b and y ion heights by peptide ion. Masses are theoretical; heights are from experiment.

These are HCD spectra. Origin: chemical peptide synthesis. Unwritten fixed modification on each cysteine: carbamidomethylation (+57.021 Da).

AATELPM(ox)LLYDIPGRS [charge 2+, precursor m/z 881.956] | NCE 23
<peaks>
143.081 : 1 = b2
244.129 : 4 = b3
262.151 : 1 = y2
319.172 : 3 = y3
373.172 : 20 = b4
416.225 : 100 = y4
486.256 : 41 = b5
529.309 : 13 = y5
583.309 : 2 = b6
639.332 : 46 = y11^2+
644.336 : 13 = y6
695.874 : 11 = y12^2+
730.344 : 2 = b7
760.395 : 2 = y13^2+
807.400 : 21 = y7
810.919 : 6 = y14^2+
829.435 : 4 = b15^2+
843.428 : 6 = b8
846.437 : 1 = y15^2+
920.484 : 9 = y8
956.512 : 11 = b9
1033.568 : 4 = y9
1119.575 : 5 = b10
1180.603 : 2 = y10
1234.602 : 6 = b11
1277.656 : 64 = y11
1347.687 : 18 = b12
1390.740 : 5 = y12
1444.739 : 1 = b13
1519.782 : 1 = y13
</peaks>

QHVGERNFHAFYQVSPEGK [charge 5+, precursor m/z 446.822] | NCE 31
<peaks>
147.113 : 23 = y1
204.134 : 59 = y2
215.618 : 21 = y4^2+
259.134 : 4 = y5^2+
266.125 : 7 = b2
333.177 : 24 = y3
354.183 : 9 = b6^2+
365.193 : 6 = b3
369.181 : 2 = b9^3+
430.230 : 100 = y4
441.883 : 6 = b11^3+
454.230 : 1 = y8^2+
496.237 : 20 = b12^3+
517.262 : 26 = y5
553.268 : 16 = b9^2+
588.786 : 35 = b10^2+
616.330 : 2 = y6
633.308 : 4 = b16^3+
662.321 : 24 = b11^2+
743.852 : 20 = b12^2+
807.882 : 4 = b13^2+
968.470 : 4 = b8
</peaks>

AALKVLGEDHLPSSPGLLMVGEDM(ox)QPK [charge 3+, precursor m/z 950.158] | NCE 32
<peaks>
143.081 : 10 = b2
147.113 : 6 = y1
244.166 : 51 = y2
256.166 : 20 = b3
372.224 : 7 = y3
384.261 : 20 = b4
483.329 : 58 = b5
517.785 : 91 = b10^2+
519.260 : 33 = y4
574.327 : 30 = b11^2+
596.413 : 33 = b6
622.854 : 4 = b12^2+
634.286 : 15 = y5
653.434 : 3 = b7
709.886 : 9 = b14^2+
715.855 : 30 = y13^2+
758.412 : 4 = b15^2+
759.371 : 3 = y14^2+
763.329 : 10 = y6
782.477 : 9 = b8
786.923 : 24 = b16^2+
820.351 : 100 = y7
843.465 : 39 = b17^2+
851.413 : 24 = y16^2+
897.504 : 35 = b9
900.007 : 32 = b18^2+
907.955 : 4 = y17^2+
919.419 : 67 = y8
965.527 : 14 = b19^2+
1034.563 : 26 = b10
1050.459 : 62 = y9
1127.030 : 7 = y21^2+
1147.647 : 70 = b11
1163.543 : 34 = y10
1183.572 : 15 = y22^2+
1233.106 : 6 = y23^2+
1276.628 : 6 = y11
1297.154 : 4 = y24^2+
1333.649 : 7 = y12
1418.764 : 11 = b14
1430.702 : 31 = y13
1604.766 : 4 = y15
1701.819 : 29 = y16
</peaks>

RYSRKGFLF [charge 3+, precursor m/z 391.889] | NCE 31
<peaks>
166.086 : 100 = y1
279.170 : 5 = y2
282.156 : 6 = b4^2+
320.172 : 3 = b2
346.204 : 4 = b5^2+
374.714 : 25 = b6^2+
407.204 : 3 = b3
426.239 : 25 = y3
448.248 : 71 = b7^2+
504.791 : 26 = b8^2+
563.305 : 6 = b4
895.490 : 6 = b7
</peaks>

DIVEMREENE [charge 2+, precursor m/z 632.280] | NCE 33
<peaks>
148.060 : 16 = y1
229.118 : 100 = b2
262.103 : 11 = y2
328.187 : 14 = b3
391.146 : 1 = y3
457.229 : 4 = b4
518.224 : 3 = y8^2+
676.290 : 15 = y5
744.371 : 3 = b6
807.330 : 55 = y6
873.413 : 3 = b7
936.373 : 79 = y7
1002.456 : 10 = b8
1035.441 : 73 = y8
1116.499 : 4 = b9
</peaks>

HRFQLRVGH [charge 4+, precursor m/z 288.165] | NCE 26
<peaks>
147.587 : 23 = b2^2+
156.077 : 65 = y1
213.098 : 14 = y2
280.165 : 19 = b6^3+
285.151 : 23 = b4^2+
291.180 : 16 = y5^2+
294.167 : 7 = b2
312.167 : 8 = y3
332.195 : 12 = b8^3+
338.198 : 100 = y8^3+
341.693 : 11 = b5^2+
355.209 : 8 = y6^2+
419.743 : 6 = b6^2+
428.743 : 9 = y7^2+
441.236 : 6 = b3
468.268 : 5 = y4
569.294 : 9 = b4
581.352 : 12 = y5
709.410 : 5 = y6
</peaks>

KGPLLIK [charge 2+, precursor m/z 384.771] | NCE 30
<peaks>
147.113 : 84 = y1
186.124 : 6 = b2
260.197 : 31 = y2
292.213 : 14 = y5^2+
320.723 : 1 = y6^2+
373.281 : 18 = y3
396.261 : 14 = b4
486.365 : 5 = y4
509.345 : 45 = b5
583.418 : 34 = y5
622.429 : 17 = b6
640.439 : 100 = y6
</peaks>

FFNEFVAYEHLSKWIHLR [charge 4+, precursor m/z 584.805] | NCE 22
<peaks>
175.119 : 1 = y1
295.144 : 25 = b2
362.716 : 2 = y5^2+
409.187 : 5 = b3
425.262 : 3 = y3
470.280 : 4 = y7^2+
494.605 : 5 = y11^3+
518.284 : 8 = y12^3+
538.230 : 5 = b4
538.346 : 2 = y4
551.307 : 10 = y13^3+
595.351 : 5 = y9^2+
600.330 : 22 = y14^3+
643.344 : 13 = y15^3+
659.873 : 3 = y10^2+
681.358 : 100 = y16^3+
724.425 : 2 = y5
730.381 : 22 = y17^3+
741.404 : 10 = y11^2+
776.923 : 27 = y12^2+
784.366 : 2 = b6
826.457 : 16 = y13^2+
899.991 : 17 = y14^2+
964.513 : 3 = y15^2+
</peaks>

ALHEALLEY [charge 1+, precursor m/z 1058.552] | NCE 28
<peaks>
322.187 : 26 = b3
424.208 : 1 = y3
451.230 : 51 = b4
522.267 : 86 = b5
537.292 : 1 = y4
635.351 : 100 = b6
737.372 : 1 = y6
748.435 : 62 = b7
874.430 : 12 = y7
877.478 : 45 = b8
987.515 : 1 = y8
</peaks>

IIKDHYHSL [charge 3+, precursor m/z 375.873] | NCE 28
<peaks>
110.071 : 44 = H immonium
132.102 : 25 = y1
219.134 : 58 = y2
227.175 : 9 = b2
328.661 : 5 = y5^2+
356.193 : 47 = y3
386.175 : 9 = y6^2+
450.222 : 100 = y7^2+
454.243 : 3 = b7^2+
497.759 : 42 = b8^2+
506.764 : 74 = y8^2+
519.256 : 21 = y4
607.356 : 2 = b5
656.315 : 22 = y5
770.420 : 3 = b6
771.342 : 58 = y6
899.437 : 31 = y7
</peaks>